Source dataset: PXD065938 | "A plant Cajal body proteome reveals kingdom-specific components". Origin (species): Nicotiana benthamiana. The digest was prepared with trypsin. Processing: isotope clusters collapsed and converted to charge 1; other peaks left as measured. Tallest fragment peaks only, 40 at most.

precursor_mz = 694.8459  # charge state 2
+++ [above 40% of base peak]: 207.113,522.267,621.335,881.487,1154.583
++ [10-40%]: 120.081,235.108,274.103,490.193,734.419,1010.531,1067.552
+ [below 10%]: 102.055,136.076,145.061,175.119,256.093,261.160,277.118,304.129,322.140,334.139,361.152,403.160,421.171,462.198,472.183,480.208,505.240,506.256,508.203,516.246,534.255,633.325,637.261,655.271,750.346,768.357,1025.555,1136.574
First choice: SFSGEFLVPSYR, 99%
Error: +0.0 ppm
Backbone bonds with an ion: 8 of 11
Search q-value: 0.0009
Peptide ends: one end was not made by the enzyme
Residues the ladder does not order: S1-F2, P9-Y11
Assigned peaks: y4 522.267; a2 207.113; y10 1154.583; y7 881.487; y5 621.335; y6 734.419; y9 1067.552; b2 235.108; b5-H2O 490.193; F immonium 120.081; y8 1010.531; int SGE 274.103; b6-H2O 637.261; int FSGE 421.171; y4-NH3 505.240; y1 175.119; b3 322.140; b4-H2O 361.152; b5 508.203; b7-H2O 750.346; int SG 145.061; int GEF 334.139; int EF 277.118; b3-H2O 304.129; Y immonium 136.076; b7 768.357; y10-H2O 1136.574; int SGE-H2O 256.093; b6 655.271; a5 480.208; E immonium 102.055; int FL 261.160